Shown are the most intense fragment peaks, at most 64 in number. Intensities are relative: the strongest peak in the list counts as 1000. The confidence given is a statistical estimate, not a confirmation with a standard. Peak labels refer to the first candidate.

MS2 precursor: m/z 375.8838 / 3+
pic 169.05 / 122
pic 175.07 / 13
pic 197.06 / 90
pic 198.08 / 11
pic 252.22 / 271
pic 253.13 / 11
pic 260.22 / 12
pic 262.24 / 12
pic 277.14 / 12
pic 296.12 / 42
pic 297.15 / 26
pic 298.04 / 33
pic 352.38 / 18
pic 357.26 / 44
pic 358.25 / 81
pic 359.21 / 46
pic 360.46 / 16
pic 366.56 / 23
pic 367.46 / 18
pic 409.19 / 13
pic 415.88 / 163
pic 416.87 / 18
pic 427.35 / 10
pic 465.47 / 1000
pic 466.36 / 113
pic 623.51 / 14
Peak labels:
a2: 169.05
b2: 197.06
y4++: 252.22
b3: 296.12
y7++: 415.88
y8++: 465.47
Peptide: [Delta:H(2)C(2)]-AVVIVDDRGR
Posterior probability: 85%
Monoisotopic mass: 1124.6302 Da
Error: -0.6 ppm
Share of listed intensity explained: 76%
Bond coverage: 3 of 9
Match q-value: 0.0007
Measured neutral mass: 1124.630 Da
Order not shown by the fragments: A1-V2, I4-D6, D7-R10

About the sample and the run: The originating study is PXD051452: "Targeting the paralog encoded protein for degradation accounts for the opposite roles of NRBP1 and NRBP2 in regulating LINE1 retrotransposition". Species of origin: Homo sapiens. Sample details: strain: MCF-7; material: cells; extract: immunoprecipitate, in-gel trypsin digest. The protein sample was treated with trypsin for digestion. Fragment m/z values are accurate only to about 0.5.